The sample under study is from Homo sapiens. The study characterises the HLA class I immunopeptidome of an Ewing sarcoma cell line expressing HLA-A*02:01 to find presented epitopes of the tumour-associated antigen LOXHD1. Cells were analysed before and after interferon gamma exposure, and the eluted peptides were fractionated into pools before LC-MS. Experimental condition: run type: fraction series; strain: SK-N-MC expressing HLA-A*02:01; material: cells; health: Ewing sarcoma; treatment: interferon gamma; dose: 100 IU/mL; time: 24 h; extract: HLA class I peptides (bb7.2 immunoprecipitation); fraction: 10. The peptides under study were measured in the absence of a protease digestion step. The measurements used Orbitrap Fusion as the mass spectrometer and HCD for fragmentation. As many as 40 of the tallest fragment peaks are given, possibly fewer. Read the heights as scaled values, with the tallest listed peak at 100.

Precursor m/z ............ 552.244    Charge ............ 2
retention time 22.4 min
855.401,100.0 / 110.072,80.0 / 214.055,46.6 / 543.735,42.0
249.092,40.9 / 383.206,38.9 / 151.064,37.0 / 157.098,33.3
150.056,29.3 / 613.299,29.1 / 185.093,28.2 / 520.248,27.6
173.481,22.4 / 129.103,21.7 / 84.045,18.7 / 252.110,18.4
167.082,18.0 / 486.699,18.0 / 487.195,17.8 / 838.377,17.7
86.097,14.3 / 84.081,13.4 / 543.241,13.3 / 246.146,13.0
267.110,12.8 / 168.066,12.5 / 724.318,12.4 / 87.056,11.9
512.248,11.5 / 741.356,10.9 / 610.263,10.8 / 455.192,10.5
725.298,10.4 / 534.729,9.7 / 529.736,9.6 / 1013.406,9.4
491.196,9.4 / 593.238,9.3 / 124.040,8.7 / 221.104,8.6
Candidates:
* TM[Oxidation]NQTEHNL (99%)
Explained intensity: 61% | Cleavages seen: 7 of 8
Peaks accounted for:
84.045: immonium E-H2O
86.097: immonium L/I
87.056: immonium N
110.072: immonium H
185.093: b2-CH4SO
246.146: y2
249.092: b2
252.110: internal HN
267.110: internal EH
383.206: y3
486.699: b8(2+)
491.196: b4
512.248: y4
520.248: parent-CH4SO(2+)
543.241: parent-H2O(2+)
543.735: parent-NH3(2+)
613.299: y5
741.356: y6
838.377: y7-NH3
855.401: y7